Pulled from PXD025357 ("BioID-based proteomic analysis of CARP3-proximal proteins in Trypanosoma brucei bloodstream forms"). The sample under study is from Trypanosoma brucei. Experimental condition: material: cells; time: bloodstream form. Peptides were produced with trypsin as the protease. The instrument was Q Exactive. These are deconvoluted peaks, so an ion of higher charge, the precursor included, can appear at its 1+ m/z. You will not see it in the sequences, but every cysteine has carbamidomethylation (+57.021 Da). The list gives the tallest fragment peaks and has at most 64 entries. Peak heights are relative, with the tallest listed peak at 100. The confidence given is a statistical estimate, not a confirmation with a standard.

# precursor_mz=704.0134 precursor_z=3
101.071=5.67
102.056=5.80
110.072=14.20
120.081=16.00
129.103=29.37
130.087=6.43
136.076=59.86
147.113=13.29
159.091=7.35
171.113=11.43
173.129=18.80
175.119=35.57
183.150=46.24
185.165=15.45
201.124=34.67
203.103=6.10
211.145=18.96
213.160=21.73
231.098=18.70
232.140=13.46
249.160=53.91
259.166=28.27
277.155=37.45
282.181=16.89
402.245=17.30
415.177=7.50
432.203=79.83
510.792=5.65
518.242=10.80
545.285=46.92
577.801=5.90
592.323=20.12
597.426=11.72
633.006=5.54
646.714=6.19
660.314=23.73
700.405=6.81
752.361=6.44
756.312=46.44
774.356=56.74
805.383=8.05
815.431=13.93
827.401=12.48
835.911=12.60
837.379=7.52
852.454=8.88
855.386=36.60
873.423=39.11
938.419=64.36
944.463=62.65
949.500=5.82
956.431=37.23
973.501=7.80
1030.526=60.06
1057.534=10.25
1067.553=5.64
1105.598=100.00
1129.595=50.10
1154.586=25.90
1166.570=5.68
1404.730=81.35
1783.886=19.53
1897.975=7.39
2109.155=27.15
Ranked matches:
  ETHTSEAVTPIAVNDIPCR - 99%
PTMs: only the fixed ones | Theoretical neutral mass: 2109.0161 Da | Protein: Actin, putative (Tb11.02.1380, Q386C6) | Species: Trypanosoma brucei | Observed mass: 2109.018 Da | Order not fixed by the main ion series: E1-T2, H3-A7, P17-C18
Fragment assignments:
y3: 432.203
b9-H2O: 938.419
y8: 944.463
y6: 774.356
y4: 545.285
b7: 756.312
internal PI-CO: 183.150
y7: 873.423
b9: 956.431
b8: 855.386
y1: 175.119
internal VT: 201.124
y10: 1154.586
y5: 660.314
internal PI: 211.145
internal VT-CO: 173.129
b2: 231.098
internal PIA: 282.181
immonium H: 110.072
internal AV: 171.113
b10-H2O++: 518.242
y9: 1057.534
b8-H2O: 837.379
y3-NH3: 415.177
a2: 203.103
y10++: 577.801
a1: 102.056
b11: 1166.570